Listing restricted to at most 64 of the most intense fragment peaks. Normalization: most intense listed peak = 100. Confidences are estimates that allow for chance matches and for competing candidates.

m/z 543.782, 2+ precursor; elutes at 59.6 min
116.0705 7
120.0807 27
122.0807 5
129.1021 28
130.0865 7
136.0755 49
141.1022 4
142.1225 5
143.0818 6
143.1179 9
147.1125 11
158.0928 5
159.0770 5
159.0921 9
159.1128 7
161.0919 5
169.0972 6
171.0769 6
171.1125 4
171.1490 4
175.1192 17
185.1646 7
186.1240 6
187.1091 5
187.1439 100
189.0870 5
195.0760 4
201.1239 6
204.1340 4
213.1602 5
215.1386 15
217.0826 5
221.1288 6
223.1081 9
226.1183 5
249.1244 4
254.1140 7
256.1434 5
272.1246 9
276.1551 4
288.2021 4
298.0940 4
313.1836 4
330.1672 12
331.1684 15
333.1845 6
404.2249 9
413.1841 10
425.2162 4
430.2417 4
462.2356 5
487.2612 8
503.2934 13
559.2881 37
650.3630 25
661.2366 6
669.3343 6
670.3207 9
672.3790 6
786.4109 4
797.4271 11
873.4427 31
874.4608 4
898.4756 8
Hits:
- STTFFVAGTR [99%]
Modified residues: none
Theoretical neutral mass: 1085.5506 Da
Cleavages seen: 7 of 9
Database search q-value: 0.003
Species: Cupriavidus metallidurans
Interpreted peaks:
116.0705 7 ?
120.0807 27 imm F
122.0807 5 ?
129.1021 28 ?
130.0865 7 ?
136.0755 49 ?
141.1022 4 ?
142.1225 5 ?
143.0818 6 ?
143.1179 9 ?
147.1125 11 ?
158.0928 5 y1-NH3
159.0770 5 ?
159.0921 9 ?
159.1128 7 ?
161.0919 5 a2
169.0972 6 ?
171.0769 6 b2-H2O
171.1125 4 ?
171.1490 4 ?
175.1192 17 y1
185.1646 7 ?
186.1240 6 ?
187.1091 5 ?
187.1439 100 ?
189.0870 5 b2
195.0760 4 ?
201.1239 6 ?
204.1340 4 ?
213.1602 5 ?
215.1386 15 ?
217.0826 5 ?
221.1288 6 ?
223.1081 9 ?
226.1183 5 ?
249.1244 4 ?
254.1140 7 ?
256.1434 5 ?
272.1246 9 b3-H2O
276.1551 4 ?
288.2021 4 ?
298.0940 4 ?
313.1836 4 ?
330.1672 12 ?
331.1684 15 ?
333.1845 6 y3
404.2249 9 y4
413.1841 10 ?
425.2162 4 ?
430.2417 4 ?
462.2356 5 ?
487.2612 8 ?
503.2934 13 y5
559.2881 37 ?
650.3630 25 y6
661.2366 6 ?
669.3343 6 ?
670.3207 9 ?
672.3790 6 ?
786.4109 4 ?
797.4271 11 y7
873.4427 31 ?
874.4608 4 ?
898.4756 8 y8

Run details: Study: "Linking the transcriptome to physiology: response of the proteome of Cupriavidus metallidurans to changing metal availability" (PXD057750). The sample under study is from Cupriavidus metallidurans CH34. The sample: medium: Tris-buffered mineral salt medium with sodium gluconate. The sample was digested using trypsin. These are HCD spectra acquired on Orbitrap Exploris 480.